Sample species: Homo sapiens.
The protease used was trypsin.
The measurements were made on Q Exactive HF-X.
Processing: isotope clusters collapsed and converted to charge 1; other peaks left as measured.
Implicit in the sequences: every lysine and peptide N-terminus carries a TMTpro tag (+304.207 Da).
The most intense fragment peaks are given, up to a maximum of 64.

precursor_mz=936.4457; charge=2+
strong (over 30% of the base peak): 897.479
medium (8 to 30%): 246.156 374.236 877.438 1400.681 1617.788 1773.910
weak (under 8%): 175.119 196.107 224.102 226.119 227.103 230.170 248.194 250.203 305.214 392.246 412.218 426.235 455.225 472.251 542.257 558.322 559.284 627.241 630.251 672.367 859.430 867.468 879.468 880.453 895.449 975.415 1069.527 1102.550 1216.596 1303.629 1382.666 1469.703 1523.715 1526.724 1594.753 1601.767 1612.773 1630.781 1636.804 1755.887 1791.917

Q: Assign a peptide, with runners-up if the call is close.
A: {"S(ph)PSFGDPQLSPEAR": "confident"}

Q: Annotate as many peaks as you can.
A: y1 at 175.119, int PQ at 226.119, int PE at 227.103, y2 at 246.156, intact tag at 305.214, int PQLS at 426.235, y4-NH3 at 455.225, y4 at 472.251, y5-NH3 at 542.257, b3-H3PO4 at 558.322, y5 at 559.284, y6 at 672.367, b6-H3PO4 at 877.438, y8-H2O at 879.468, y8-NH3 at 880.453, y8 at 897.479, b6 at 975.415, y10 at 1069.527, b8-H3PO4 at 1102.550, y11 at 1216.596, y12 at 1303.629, y13-H2O at 1382.666, y13 at 1400.681

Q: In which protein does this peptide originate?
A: Supervillin (SVIL, O95425), residues 261 to 274.